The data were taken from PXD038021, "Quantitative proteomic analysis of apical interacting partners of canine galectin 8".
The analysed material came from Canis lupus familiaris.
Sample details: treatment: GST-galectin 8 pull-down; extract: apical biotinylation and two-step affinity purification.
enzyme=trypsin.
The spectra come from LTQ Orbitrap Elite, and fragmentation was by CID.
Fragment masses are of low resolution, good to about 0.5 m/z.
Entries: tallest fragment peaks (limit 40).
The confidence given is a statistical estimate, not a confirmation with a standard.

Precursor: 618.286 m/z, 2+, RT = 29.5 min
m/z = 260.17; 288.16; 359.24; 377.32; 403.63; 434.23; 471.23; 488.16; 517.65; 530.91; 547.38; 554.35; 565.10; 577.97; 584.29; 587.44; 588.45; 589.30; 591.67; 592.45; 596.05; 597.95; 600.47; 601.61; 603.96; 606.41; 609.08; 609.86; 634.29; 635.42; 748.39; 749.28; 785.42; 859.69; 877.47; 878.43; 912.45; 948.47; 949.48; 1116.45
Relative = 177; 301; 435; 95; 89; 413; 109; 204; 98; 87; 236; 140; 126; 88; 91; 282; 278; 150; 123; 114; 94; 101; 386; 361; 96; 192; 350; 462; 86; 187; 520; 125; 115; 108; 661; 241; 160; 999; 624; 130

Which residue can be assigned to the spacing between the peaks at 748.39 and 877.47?
Spacing 129.08 -> glutamate (E), residue mass 129.04.

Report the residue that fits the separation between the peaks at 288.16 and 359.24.
With a residue mass of 71.04, alanine (A) matches the gap of 71.08.

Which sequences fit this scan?
C[Propionamide]LAENSLGSDR [90%]

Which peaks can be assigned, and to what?
377.32 (y3), 434.23 (y4), 547.38 (y5), 634.29 (y6), 748.39 (y7), 877.47 (y8), 948.47 (y9), 288.16 (b2), 359.24 (b3), 488.16 (b4), 471.23 (b4-17), 584.29 (b5-18), 785.42 (b7-17), 260.17 (a2), 609.08 (parent-18(2+)), 749.28 (y7 13C), 878.43 (y8 13C), 949.48 (y9 13C)

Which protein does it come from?
Neural cell adhesion molecule L1 (L1CAM, A0A8P0TCY1), residues 487 to 497.

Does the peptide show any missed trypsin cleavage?
Count: 0.

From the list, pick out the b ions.
b2, b3 and b4.